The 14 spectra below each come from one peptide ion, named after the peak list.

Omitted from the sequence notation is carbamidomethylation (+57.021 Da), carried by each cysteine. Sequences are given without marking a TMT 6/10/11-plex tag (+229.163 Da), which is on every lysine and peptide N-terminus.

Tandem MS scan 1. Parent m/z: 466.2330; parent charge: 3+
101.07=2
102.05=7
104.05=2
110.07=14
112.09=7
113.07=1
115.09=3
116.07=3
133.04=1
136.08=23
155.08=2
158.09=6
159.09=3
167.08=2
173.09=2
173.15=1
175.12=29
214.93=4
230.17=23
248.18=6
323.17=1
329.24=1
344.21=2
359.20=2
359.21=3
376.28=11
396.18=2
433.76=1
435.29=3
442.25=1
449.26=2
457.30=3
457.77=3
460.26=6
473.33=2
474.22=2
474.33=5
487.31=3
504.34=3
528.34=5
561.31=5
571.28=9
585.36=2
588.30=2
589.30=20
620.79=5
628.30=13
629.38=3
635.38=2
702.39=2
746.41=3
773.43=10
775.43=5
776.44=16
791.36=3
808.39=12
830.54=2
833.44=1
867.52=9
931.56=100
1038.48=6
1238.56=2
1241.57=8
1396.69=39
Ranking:
1) ETEYGPCRR (prob. 0.99)
Chemical formula: C55[13C]4H94N17[15N]O19S
Organism: Homo sapiens
Fragment annotation:
m/z 1396.69: precursor
m/z 175.12: y1
m/z 230.17: tag ion
m/z 136.08: Y immonium
m/z 589.30: b3
m/z 628.30: y5-NH3
m/z 808.39: y6
m/z 571.28: y4-NH3
m/z 112.09: R-NH3 immonium
m/z 102.05: E immonium
m/z 460.26: b2
m/z 158.09: y1-NH3
m/z 1038.48: y8
m/z 561.31: a3
m/z 359.21: b1
m/z 474.22: y3-NH3
m/z 588.30: y4
m/z 396.18: y6-NH3²⁺
m/z 133.04: C(cam) immonium
m/z 442.25: b2-H2O
m/z 323.17: y5²⁺

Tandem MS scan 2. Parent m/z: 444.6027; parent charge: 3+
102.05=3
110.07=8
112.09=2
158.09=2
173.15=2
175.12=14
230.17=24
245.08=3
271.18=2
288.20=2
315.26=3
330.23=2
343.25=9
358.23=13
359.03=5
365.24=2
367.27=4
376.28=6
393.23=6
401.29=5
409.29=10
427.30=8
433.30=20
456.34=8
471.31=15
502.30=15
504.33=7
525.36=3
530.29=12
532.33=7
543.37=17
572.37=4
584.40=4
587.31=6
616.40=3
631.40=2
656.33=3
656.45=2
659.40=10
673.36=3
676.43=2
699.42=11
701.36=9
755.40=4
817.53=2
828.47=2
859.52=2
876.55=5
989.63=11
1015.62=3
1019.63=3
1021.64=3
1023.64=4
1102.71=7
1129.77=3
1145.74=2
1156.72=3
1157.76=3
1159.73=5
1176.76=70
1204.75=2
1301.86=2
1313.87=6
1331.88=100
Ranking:
1) QILDEAGK (prob. 0.90)
Chemical formula: C53[13C]8H104N12[15N]2O18
Organism: Homo sapiens
Fragment annotation:
m/z 230.17: tag ion
m/z 433.30: y2
m/z 471.31: b2
m/z 358.23: b1
m/z 699.42: b4
m/z 504.33: y3
m/z 376.28: y1
m/z 584.40: b3
m/z 102.05: E immonium
m/z 828.47: b5
m/z 330.23: a1

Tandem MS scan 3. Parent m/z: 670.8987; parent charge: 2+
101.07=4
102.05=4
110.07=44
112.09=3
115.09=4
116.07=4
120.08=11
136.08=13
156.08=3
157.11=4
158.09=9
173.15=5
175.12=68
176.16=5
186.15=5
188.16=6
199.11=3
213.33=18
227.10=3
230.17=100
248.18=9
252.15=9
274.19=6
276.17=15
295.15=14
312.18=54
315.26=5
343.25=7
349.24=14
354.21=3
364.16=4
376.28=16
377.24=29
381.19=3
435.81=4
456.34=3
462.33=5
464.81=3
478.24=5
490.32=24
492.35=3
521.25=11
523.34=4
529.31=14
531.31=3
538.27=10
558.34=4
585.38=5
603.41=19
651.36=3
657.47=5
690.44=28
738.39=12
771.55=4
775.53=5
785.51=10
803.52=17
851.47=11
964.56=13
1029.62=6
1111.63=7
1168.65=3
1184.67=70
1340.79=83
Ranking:
1) FLLSLPEHR (prob. 0.99)
Chemical formula: C60[13C]4H102N15[15N]O15
Organism: Homo sapiens
Fragment annotation:
m/z 230.17: tag ion
m/z 1340.79: precursor
m/z 175.12: y1
m/z 312.18: y2
m/z 110.07: H immonium
m/z 377.24: b1
m/z 690.44: b4
m/z 490.32: b2
m/z 603.41: b3
m/z 803.52: b5
m/z 349.24: a1
m/z 295.15: y2-NH3
m/z 964.56: y8
m/z 738.39: y6
m/z 120.08: F immonium
m/z 521.25: y4-NH3
m/z 851.47: y7
m/z 538.27: y4
m/z 785.51: b5-H2O
m/z 158.09: y1-NH3
m/z 1029.62: b7
m/z 462.33: a2
m/z 775.53: a5
m/z 157.11: y1-H2O
m/z 364.16: PEH internal
m/z 102.05: E immonium
m/z 227.10: PE internal
m/z 199.11: PE-CO internal
m/z 112.09: R-NH3 immonium
m/z 651.36: y5

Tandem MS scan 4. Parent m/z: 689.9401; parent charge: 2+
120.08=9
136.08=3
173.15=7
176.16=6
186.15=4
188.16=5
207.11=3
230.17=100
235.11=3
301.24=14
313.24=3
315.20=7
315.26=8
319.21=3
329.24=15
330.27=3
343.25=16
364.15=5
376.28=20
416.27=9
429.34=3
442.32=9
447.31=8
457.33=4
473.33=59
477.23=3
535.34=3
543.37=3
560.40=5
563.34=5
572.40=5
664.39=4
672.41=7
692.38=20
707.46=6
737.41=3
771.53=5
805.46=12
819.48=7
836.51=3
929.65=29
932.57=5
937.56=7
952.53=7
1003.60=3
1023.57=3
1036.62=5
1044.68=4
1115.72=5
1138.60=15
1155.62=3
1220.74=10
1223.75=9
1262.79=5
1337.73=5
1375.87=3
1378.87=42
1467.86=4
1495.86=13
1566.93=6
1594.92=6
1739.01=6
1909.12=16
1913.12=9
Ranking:
1) LVTEFLAK (prob. 0.99)
Chemical formula: C60[13C]8H113N11[15N]2O16
Organism: Homo sapiens
Fragment annotation:
m/z 230.17: tag ion
m/z 1378.87: precursor
m/z 376.28: y1
m/z 343.25: b1
m/z 442.32: b2
m/z 120.08: F immonium
m/z 447.31: y2
m/z 315.26: a1
m/z 672.41: b4
m/z 819.48: b5
m/z 937.56: y6
m/z 707.46: y4
m/z 1036.62: y7
m/z 932.57: b6
m/z 560.40: y3
m/z 543.37: b3
m/z 1003.60: b7
m/z 836.51: y5

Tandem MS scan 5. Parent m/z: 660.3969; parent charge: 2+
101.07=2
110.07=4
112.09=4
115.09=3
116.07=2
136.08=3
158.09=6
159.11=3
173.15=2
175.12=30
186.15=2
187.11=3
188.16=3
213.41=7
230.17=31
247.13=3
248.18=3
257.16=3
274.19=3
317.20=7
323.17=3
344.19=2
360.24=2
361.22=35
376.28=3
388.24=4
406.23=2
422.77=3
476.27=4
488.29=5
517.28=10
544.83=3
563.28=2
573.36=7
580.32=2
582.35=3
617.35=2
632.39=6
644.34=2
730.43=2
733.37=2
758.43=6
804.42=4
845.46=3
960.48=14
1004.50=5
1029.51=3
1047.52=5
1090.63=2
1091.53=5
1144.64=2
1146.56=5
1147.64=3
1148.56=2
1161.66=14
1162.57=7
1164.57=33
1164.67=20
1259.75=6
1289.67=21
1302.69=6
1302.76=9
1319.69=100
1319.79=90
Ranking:
1) KAGEMLGR (prob. 0.90)
Chemical formula: C51[13C]8H104N14[15N]2O15S
Organism: Homo sapiens
Fragment annotation:
m/z 1319.79: precursor
m/z 230.17: tag ion
m/z 175.12: y1
m/z 158.09: y1-NH3
m/z 488.29: b5²⁺
m/z 112.09: R-NH3 immonium
m/z 476.27: y4
m/z 544.83: b6²⁺
m/z 422.77: b4²⁺
m/z 733.37: y7

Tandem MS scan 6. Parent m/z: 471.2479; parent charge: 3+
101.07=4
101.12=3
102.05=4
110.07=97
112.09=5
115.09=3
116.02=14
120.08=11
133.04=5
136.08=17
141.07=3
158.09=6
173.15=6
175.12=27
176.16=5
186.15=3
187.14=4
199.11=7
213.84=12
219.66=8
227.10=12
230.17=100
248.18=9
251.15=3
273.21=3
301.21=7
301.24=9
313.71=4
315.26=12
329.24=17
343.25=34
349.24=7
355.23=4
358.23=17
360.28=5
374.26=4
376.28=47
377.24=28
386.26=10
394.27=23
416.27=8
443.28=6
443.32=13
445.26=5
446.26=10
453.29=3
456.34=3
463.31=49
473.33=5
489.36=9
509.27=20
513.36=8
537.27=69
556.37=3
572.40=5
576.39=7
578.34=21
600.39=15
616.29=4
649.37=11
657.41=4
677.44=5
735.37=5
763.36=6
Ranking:
1) FCPEADSK (prob. 0.99)
Chemical formula: C56[13C]8H100N12[15N]2O19S
Organism: Homo sapiens
Fragment annotation:
m/z 230.17: tag ion
m/z 537.27: b2
m/z 463.31: y2
m/z 376.28: y1
m/z 377.24: b1
m/z 578.34: y3
m/z 509.27: a2
m/z 120.08: F immonium
m/z 649.37: y4
m/z 349.24: a1
m/z 763.36: b4
m/z 735.37: a4
m/z 133.04: C(cam) immonium
m/z 102.05: E immonium

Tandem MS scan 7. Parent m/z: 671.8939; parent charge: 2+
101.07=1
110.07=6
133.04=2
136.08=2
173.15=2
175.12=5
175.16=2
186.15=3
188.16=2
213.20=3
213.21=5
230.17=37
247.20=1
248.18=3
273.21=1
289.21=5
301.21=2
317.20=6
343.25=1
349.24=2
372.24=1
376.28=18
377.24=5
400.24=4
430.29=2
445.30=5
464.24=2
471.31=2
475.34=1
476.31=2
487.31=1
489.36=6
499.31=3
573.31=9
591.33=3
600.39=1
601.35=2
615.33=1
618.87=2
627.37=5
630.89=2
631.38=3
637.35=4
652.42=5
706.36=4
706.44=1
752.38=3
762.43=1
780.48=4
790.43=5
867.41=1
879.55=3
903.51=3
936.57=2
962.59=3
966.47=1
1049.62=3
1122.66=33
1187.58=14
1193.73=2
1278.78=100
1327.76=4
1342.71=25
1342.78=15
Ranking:
1) SM[Oxidation]VQYLK (prob. 0.90)
Chemical formula: C55[13C]8H105N11[15N]2O16S
Organism: Homo sapiens
Fragment annotation:
m/z 230.17: tag ion
m/z 376.28: y1
m/z 1342.78: precursor
m/z 317.20: b1
m/z 489.36: y2
m/z 627.37: b4-CH4SO
m/z 289.21: a1
m/z 790.43: b5-CH4SO
m/z 652.42: y3
m/z 780.48: y4
m/z 400.24: b2-CH4SO
m/z 903.51: b6-CH4SO
m/z 499.31: b3-CH4SO
m/z 962.59: y6-CH4SO
m/z 879.55: y5
m/z 464.24: b2
m/z 136.08: Y immonium
m/z 101.07: Q immonium

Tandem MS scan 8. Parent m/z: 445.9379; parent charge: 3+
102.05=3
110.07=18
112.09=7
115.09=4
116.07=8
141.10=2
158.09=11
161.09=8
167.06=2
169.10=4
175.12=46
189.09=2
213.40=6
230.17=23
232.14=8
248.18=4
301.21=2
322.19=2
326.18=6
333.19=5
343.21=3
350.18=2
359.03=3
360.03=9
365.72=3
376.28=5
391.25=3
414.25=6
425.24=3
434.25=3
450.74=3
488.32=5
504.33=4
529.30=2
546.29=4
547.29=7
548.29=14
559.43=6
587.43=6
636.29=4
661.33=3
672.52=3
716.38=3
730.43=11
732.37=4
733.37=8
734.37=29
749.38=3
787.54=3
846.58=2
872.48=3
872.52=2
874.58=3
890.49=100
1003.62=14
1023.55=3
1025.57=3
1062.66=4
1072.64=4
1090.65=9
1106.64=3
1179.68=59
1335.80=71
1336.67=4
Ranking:
1) KISSESAR (prob. 0.99)
Chemical formula: C51[13C]8H104N14[15N]2O18
Organism: Homo sapiens
Fragment annotation:
m/z 1335.80: precursor
m/z 175.12: y1
m/z 230.17: tag ion
m/z 1003.62: b5
m/z 158.09: y1-NH3
m/z 1090.65: b6
m/z 112.09: R-NH3 immonium
m/z 587.43: b1
m/z 559.43: a1
m/z 333.19: y3
m/z 1062.66: a6
m/z 1072.64: b6-H2O
m/z 636.29: y6
m/z 874.58: b4
m/z 672.52: a2
m/z 787.54: b3
m/z 749.38: y7
m/z 102.05: E immonium
m/z 846.58: a4

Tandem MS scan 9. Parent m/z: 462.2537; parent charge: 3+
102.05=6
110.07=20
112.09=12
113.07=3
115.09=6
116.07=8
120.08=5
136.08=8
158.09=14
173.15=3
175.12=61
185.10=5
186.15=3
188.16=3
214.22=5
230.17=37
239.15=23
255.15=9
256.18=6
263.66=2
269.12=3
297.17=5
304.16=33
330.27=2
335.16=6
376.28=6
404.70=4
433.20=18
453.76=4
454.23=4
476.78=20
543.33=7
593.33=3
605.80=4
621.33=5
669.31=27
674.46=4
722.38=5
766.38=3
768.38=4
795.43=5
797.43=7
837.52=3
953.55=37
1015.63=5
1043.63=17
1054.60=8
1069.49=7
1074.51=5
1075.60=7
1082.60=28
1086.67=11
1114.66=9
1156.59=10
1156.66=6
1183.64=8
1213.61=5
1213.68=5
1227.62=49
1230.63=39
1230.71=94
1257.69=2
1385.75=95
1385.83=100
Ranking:
1) SKYDEER (prob. 0.95)
Chemical formula: C54[13C]8H99N13[15N]2O20
Fragment annotation:
m/z 175.12: y1
m/z 230.17: tag ion
m/z 304.16: y2
m/z 476.78: b4²⁺
m/z 433.20: y3
m/z 158.09: y1-NH3
m/z 112.09: R-NH3 immonium
m/z 136.08: Y immonium
m/z 102.05: E immonium
m/z 674.46: b2
m/z 837.52: b3

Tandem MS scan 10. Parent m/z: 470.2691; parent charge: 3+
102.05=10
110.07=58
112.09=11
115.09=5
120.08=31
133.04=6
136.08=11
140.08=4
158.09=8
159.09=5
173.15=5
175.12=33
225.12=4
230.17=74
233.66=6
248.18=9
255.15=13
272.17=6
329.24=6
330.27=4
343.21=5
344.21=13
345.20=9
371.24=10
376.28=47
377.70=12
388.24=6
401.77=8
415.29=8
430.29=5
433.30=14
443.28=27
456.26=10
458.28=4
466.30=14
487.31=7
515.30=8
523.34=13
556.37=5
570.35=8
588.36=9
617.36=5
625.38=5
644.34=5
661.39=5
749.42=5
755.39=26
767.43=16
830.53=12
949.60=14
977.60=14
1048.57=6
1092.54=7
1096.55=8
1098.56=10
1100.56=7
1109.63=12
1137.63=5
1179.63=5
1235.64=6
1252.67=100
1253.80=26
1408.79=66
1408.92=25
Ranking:
1) GKWFCPR (prob. 0.90)
Chemical formula: C60[13C]8H103N15[15N]2O13S
Fragment annotation:
m/z 230.17: tag ion
m/z 1408.79: precursor
m/z 175.12: y1
m/z 120.08: F immonium
m/z 949.60: a4
m/z 977.60: b4
m/z 255.15: y2-NH3
m/z 1109.63: a5
m/z 830.53: b3
m/z 112.09: R-NH3 immonium
m/z 158.09: y1-NH3
m/z 133.04: C(cam) immonium
m/z 272.17: y2
m/z 1137.63: b5
m/z 159.09: W immonium

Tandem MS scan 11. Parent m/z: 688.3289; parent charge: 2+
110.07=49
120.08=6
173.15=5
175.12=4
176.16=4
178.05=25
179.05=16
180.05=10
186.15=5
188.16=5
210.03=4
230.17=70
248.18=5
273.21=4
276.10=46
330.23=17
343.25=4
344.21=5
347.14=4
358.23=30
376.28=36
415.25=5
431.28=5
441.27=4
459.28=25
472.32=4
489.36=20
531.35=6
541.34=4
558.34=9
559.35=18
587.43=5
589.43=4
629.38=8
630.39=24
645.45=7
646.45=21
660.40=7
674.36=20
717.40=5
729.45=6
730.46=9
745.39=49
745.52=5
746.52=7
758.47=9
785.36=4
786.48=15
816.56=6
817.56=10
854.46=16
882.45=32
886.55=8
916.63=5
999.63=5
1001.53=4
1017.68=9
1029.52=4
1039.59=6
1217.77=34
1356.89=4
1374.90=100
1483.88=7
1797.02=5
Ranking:
1) DLSEAHFAPC (prob. 0.98)
Chemical formula: C57[13C]4H91N14[15N]O19S
Organism: Homo sapiens
Fragment annotation:
m/z 230.17: tag ion
m/z 745.39: b5
m/z 110.07: H immonium
m/z 276.10: y2
m/z 882.45: b6
m/z 674.36: b4
m/z 854.46: a6
m/z 179.05: y1
m/z 120.08: F immonium
m/z 717.40: a5
m/z 1029.52: b7
m/z 347.14: y3
m/z 1001.53: a7

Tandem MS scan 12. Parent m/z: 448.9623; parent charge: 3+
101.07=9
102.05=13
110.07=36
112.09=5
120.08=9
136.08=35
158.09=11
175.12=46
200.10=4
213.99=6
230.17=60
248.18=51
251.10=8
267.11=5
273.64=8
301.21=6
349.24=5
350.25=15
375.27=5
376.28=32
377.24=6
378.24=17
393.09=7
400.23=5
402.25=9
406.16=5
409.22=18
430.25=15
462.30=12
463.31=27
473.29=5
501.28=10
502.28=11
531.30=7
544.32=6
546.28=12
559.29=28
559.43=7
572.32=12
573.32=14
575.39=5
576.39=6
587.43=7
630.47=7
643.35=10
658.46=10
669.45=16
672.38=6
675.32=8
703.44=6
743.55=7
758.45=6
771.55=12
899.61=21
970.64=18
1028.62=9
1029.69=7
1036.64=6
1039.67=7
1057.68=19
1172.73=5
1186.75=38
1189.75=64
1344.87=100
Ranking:
1) KAIQASIR (prob. 0.99)
Chemical formula: C54[13C]8H111N15[15N]2O15
Organism: Homo sapiens
Fragment annotation:
m/z 1344.87: precursor
m/z 230.17: tag ion
m/z 175.12: y1
m/z 899.61: b4
m/z 1057.68: b6
m/z 970.64: b5
m/z 771.55: b3
m/z 158.09: y1-NH3
m/z 658.46: b2
m/z 101.07: Q immonium
m/z 743.55: a3
m/z 1039.67: b6-H2O
m/z 1029.69: a6
m/z 587.43: b1
m/z 559.43: a1
m/z 630.47: a2
m/z 758.45: y7
m/z 112.09: R-NH3 immonium

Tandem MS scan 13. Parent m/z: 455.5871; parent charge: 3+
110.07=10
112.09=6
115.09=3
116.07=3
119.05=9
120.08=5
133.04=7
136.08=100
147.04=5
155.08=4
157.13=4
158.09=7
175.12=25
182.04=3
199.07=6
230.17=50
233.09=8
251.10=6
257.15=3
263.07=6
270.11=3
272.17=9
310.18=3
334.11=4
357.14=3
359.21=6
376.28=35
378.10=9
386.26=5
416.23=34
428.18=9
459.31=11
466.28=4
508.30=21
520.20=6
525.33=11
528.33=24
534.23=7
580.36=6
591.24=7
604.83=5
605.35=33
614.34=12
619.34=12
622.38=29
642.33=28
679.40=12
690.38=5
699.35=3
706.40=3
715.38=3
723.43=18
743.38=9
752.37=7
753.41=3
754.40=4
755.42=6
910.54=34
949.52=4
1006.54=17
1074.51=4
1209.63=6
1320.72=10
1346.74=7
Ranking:
1) EGPETPPRPR (prob. 0.99)
Chemical formula: C56[13C]4H98N17[15N]O18
Organism: Homo sapiens
Fragment annotation:
m/z 230.17: tag ion
m/z 416.23: b2
m/z 605.35: y5-NH3
m/z 622.38: y5
m/z 642.33: b4
m/z 175.12: y1
m/z 508.30: y4-NH3
m/z 723.43: y6
m/z 1006.54: y9
m/z 614.34: a4
m/z 525.33: y4
m/z 272.17: y2
m/z 743.38: b5
m/z 158.09: y1-NH3
m/z 359.21: b1
m/z 112.09: R-NH3 immonium
m/z 949.52: y8
m/z 715.38: a5
m/z 706.40: y6-NH3

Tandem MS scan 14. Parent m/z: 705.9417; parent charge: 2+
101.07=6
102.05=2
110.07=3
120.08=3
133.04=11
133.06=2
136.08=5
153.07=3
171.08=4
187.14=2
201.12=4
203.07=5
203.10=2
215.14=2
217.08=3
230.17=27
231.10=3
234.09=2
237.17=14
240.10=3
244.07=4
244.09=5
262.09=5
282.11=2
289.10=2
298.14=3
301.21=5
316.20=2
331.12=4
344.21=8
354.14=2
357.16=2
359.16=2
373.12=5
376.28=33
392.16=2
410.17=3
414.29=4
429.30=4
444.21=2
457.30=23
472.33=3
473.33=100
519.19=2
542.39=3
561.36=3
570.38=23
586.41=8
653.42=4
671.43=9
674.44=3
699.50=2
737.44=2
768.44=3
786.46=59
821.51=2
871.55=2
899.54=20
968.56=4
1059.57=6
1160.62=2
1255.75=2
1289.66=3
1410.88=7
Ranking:
1) AIFLFVDK (prob. 0.90)
Chemical formula: C64[13C]8H113N11[15N]2O15
Organism: Homo sapiens
Fragment annotation:
m/z 376.28: y1
m/z 230.17: tag ion
m/z 1410.88: precursor
m/z 301.21: b1
m/z 414.29: b2
m/z 561.36: b3
m/z 120.08: F immonium
m/z 674.44: b4
m/z 821.51: b5
m/z 737.44: y4

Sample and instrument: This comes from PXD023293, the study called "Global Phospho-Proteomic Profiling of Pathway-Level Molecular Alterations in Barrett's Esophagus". Sample species: Homo sapiens. The enzyme used for digestion was trypsin. The spectra were recorded on Q Exactive HF-X. Fragment peaks have been charge-reduced to 1+ wherever their charge could be determined.